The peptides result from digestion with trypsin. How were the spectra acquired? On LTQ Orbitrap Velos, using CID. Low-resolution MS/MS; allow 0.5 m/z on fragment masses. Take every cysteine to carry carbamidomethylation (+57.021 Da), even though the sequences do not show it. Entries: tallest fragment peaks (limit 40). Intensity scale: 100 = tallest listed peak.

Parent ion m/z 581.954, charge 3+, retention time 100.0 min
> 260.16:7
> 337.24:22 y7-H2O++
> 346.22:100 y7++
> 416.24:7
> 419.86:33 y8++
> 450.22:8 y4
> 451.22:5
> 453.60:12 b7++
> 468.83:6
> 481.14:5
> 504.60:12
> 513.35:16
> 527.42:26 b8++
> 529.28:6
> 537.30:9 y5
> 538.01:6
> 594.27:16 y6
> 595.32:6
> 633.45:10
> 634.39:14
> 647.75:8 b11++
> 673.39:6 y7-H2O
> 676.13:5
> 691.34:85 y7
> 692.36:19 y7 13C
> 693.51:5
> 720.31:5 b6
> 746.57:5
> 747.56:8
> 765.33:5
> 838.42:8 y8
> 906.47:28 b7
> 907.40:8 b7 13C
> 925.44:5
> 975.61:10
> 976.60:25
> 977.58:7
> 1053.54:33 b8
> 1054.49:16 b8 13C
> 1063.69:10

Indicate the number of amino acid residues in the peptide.
Residues: 15.

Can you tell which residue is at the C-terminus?
Residue: arginine (R).

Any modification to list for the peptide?
No, nothing to report.

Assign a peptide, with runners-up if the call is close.
KYDLEAWFPGSGAFR, near certain, 99%

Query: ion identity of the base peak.
Assignment for m/z 346.22: y7++, i.e. the last 7 residues (PGSGAFR), charge 2+.